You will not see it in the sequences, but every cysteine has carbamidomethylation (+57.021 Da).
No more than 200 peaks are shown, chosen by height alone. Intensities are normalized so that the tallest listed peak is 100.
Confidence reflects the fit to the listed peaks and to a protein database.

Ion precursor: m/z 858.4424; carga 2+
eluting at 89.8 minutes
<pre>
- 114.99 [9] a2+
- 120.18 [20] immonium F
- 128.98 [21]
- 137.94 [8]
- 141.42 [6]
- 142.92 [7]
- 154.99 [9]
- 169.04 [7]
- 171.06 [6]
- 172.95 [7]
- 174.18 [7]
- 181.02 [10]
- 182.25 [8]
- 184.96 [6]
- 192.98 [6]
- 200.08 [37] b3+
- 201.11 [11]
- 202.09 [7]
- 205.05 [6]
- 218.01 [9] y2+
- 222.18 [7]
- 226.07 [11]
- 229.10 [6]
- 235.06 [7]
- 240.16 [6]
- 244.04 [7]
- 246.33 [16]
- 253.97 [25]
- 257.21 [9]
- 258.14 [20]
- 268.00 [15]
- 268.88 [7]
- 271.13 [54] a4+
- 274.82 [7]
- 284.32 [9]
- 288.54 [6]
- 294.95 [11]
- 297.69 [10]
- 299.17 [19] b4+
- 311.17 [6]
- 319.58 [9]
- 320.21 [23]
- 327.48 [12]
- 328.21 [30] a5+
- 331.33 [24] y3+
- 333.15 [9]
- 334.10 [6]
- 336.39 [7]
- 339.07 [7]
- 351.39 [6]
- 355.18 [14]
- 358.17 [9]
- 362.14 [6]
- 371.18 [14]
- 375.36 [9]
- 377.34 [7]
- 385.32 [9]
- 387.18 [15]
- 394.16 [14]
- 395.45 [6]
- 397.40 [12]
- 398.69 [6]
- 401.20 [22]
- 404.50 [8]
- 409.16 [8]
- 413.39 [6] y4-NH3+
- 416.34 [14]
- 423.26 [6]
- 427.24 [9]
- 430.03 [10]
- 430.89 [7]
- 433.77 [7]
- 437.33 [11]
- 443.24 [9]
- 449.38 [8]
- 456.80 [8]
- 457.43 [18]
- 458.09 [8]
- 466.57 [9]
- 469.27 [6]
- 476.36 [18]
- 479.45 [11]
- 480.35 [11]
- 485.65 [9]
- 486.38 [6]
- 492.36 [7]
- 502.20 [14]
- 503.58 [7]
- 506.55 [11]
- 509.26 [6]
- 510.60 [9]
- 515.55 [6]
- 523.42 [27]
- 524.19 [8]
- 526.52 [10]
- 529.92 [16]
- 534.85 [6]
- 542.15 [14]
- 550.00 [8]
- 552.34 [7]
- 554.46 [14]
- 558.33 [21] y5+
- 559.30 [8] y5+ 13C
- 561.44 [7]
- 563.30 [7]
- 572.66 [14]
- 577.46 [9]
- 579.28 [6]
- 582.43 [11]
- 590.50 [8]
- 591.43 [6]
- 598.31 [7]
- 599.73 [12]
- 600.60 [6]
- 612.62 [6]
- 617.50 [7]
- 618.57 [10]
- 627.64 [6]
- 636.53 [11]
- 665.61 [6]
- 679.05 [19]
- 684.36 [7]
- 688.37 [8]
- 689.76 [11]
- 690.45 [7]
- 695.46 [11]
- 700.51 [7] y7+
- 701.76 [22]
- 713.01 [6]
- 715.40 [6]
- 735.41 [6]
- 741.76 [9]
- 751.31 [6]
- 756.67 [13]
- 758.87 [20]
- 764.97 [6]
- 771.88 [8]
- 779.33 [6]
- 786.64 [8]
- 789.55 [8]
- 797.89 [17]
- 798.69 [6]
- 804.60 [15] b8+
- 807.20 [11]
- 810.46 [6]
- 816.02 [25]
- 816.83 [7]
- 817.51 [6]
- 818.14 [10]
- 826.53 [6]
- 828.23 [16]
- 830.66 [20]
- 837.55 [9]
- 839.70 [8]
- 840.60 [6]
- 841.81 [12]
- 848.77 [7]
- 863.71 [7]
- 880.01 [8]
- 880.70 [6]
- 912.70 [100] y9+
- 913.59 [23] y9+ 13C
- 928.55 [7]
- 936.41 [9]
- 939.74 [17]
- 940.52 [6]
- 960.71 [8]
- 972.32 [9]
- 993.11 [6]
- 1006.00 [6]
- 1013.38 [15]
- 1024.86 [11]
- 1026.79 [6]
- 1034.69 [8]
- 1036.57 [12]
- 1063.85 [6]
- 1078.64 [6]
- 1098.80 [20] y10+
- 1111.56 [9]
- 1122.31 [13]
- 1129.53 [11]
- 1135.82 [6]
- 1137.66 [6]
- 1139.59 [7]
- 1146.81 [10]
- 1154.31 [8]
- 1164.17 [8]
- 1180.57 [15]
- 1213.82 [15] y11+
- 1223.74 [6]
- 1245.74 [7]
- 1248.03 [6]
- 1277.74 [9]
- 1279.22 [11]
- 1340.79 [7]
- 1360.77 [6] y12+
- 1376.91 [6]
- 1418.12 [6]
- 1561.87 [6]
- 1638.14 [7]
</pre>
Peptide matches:
1. AAGVGFDWPDAAQVLAK | 0.99
Formula: C79H118N20O23
Calculated mass: 1714.8679 Da
Intensity explained: 20%
Cleavages seen: 10 of 16
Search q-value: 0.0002
Order not shown by the fragments: A1-G3, P9-D10, Q13-V14, A16-K17

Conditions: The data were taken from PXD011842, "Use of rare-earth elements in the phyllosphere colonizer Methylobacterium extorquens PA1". The biological source of the sample is Methylorubrum extorquens PA1. Sample conditions: strain: PA1; material: bacterial cells. Digested with trypsin. Run on Orbitrap Fusion, fragmented with HCD. Fragment m/z values are accurate only to about 0.5.